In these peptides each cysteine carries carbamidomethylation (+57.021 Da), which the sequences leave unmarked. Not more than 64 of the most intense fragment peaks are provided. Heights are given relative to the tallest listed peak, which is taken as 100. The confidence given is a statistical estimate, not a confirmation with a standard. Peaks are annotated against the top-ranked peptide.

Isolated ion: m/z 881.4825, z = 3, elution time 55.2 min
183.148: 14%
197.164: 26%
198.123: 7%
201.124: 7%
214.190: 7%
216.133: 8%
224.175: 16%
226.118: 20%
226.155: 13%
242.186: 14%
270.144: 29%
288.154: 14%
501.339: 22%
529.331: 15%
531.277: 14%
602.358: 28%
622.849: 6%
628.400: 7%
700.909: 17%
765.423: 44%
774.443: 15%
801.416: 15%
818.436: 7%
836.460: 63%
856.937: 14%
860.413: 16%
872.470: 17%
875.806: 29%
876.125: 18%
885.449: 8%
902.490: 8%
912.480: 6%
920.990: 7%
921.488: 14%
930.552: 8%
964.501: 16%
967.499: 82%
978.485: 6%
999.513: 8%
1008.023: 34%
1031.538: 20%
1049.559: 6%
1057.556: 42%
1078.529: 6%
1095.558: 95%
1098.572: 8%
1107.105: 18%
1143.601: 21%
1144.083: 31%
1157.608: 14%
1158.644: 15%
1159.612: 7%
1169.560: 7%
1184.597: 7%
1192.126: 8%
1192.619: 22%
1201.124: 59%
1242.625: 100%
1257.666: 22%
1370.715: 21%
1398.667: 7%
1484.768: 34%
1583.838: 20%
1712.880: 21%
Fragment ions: 198.123 (internal SK-H2O) | 201.124 (internal IS) | 214.190 (a2) | 216.133 (internal SK) | 224.175 (b2-H2O) | 242.186 (b2) | 270.144 (internal STV-H2O) | 288.154 (internal STV) | 501.339 (a5) | 529.331 (b5) | 602.358 (y5) | 628.400 (b6) | 700.909 (b13++) | 765.423 (y6) | 774.443 (b14++) | 818.436 (y7-H2O) | 836.460 (y7) | 856.937 (y14++) | 875.806 (precursor-NH3+++) | 912.480 (y15-NH3++) | 920.990 (y15++) | 921.488 (y15++ 13C) | 930.552 (b9) | 964.501 (y16++) | 967.499 (y8) | 999.513 (y17-NH3++) | 1008.023 (y17++) | 1057.556 (y18++) | 1078.529 (y9-NH3) | 1095.558 (y9) | 1098.572 (y19-NH3++) | 1107.105 (y19++) | 1157.608 (y20++) | 1192.126 (y21-H2O++) | 1192.619 (y21-NH3++) | 1201.124 (y21++) | 1242.625 (y10) | 1257.666 (y22++) | 1370.715 (y11) | 1484.768 (y12) | 1583.838 (y13) | 1712.880 (y14)
Proposed peptide: KISTVVSSKEVNKFQMAYSNLLR 0.99
Chemical formula: C117H196N32O35S | Calculated mass: 2641.4262 Da | Error: -0.2 ppm | Share of listed intensity explained: 77% | Species: Homo sapiens | Neutral mass: 2641.426 Da | Residues whose order the peaks leave open: S19-R23

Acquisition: This sample is of Homo sapiens origin. Conditions of this sample: clinical group: rheumatoid arthritis; material: CD14+ monocytes; method: LC-MS/MS Q Exactive. The peptides result from digestion with trypsin. Acquired with HCD fragmentation.